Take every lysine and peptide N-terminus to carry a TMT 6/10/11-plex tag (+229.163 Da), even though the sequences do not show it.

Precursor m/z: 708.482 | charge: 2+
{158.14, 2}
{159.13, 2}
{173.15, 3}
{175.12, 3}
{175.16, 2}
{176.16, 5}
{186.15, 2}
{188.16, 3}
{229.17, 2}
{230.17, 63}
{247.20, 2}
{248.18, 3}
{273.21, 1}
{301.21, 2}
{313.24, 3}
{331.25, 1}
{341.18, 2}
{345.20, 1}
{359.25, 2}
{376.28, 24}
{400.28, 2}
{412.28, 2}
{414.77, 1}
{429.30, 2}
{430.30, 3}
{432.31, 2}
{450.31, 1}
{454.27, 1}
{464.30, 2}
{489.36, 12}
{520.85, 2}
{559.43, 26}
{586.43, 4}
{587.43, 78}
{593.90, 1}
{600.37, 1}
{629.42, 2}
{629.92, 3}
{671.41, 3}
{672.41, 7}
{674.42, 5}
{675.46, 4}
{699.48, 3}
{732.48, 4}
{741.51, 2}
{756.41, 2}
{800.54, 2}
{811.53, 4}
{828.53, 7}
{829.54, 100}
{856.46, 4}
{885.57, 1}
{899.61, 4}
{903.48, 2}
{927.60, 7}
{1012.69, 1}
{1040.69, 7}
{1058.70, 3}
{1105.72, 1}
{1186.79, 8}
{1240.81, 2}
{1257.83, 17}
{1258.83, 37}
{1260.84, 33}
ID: KPGSVLK
Confidence: 75%
Lower-ranked matches: KPGSVIK, 20%
Precursor neutral mass: 1414.949 Da
Peak annotations, taking the likeliest candidate:
m/z 230.17: cleaved tag
m/z 341.18: internal-PGSV
m/z 359.25: y1-NH3
m/z 376.28: y1
m/z 414.77: b4++
m/z 454.27: internal-PGSVL
m/z 464.30: b5++
m/z 489.36: y2
m/z 520.85: b6++
m/z 559.43: a1
m/z 587.43: b1
m/z 675.46: y4
m/z 699.48: prec-H2O++
m/z 732.48: y5
m/z 741.51: b3
m/z 800.54: a4
m/z 811.53: y6-H2O
m/z 828.53: b4
m/z 829.54: y6
m/z 899.61: a5
m/z 927.60: b5
m/z 1012.69: a6
m/z 1040.69: b6

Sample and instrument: In terms of species, the sample is from Drosophila melanogaster. Experimental condition: run type: fraction series; strain: w1118; material: thorax (skeletal muscle), male; mixed conditions: age 1 week and 8 weeks; fraction: 13. Digestion protease: trypsin. For these measurements the instrument was Orbitrap Fusion and fragmentation was done by HCD.